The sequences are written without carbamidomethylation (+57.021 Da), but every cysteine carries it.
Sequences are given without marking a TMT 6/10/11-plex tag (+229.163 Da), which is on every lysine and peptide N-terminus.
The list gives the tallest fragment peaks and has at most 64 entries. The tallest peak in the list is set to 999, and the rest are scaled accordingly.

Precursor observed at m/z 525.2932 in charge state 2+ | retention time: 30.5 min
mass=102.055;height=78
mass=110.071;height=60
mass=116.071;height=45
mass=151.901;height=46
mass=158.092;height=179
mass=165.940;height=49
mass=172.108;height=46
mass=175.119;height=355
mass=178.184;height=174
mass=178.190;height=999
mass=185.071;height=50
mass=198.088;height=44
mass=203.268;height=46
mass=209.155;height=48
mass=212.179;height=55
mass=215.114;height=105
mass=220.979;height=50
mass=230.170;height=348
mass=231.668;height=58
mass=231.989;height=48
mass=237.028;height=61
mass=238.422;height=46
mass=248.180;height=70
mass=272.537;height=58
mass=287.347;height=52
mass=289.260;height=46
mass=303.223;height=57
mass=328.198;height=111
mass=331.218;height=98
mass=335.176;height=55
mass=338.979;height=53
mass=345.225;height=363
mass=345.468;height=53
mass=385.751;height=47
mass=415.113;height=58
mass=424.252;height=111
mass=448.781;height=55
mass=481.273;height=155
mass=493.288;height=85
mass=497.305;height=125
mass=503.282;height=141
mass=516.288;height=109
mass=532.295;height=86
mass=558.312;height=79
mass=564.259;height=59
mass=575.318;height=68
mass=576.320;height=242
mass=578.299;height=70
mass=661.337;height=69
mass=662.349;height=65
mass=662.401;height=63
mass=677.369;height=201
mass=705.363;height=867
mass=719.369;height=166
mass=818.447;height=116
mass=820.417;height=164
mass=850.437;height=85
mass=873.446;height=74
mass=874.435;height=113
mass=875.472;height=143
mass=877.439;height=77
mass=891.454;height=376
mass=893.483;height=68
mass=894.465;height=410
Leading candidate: TGSTEIGR
Certainty: high
Could also be: -
Modifications: only the fixed ones
Chemical formula: C40[13C]4H77N12[15N]O16
Monoisotopic mass: 1048.5716 Da
Precursor mass error: +0.3 ppm
Share of listed intensity explained: 44%
Bond coverage: 7 of 7
Measured neutral mass: 1048.572 Da
Specificity: one end was not made by the enzyme
Matched peaks: 102.055 (E immonium), 158.092 (y1-NH3), 175.119 (y1), 215.114 (y2-NH3), 230.170 (whole tag), 303.223 (a1), 328.198 (y3-NH3), 331.218 (b1), 345.225 (y3), 516.288 (precursor-H2O 2+), 558.312 (b4-H2O), 575.318 (y5), 576.320 (b4), 662.349 (y6), 677.369 (a5), 705.363 (b5), 719.369 (y7), 818.447 (b6), 875.472 (b7)

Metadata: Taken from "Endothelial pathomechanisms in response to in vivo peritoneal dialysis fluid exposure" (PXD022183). Derived from Homo sapiens. The study examines how exposure to conventional glucose-based peritoneal dialysis fluid changes the proteome of peritoneal vascular endothelium. Omental arterioles were micro-dissected from biopsies of children on peritoneal dialysis and of age-matched controls with normal renal function, then compared by TMT multiplexed proteomics; a parallel in vitro endothelial cell model tested dialysis fluid with and without alanyl-glutamine. Enzymatic digestion was performed using trypsin. Peptides were fragmented with HCD and the spectra were recorded on Q Exactive.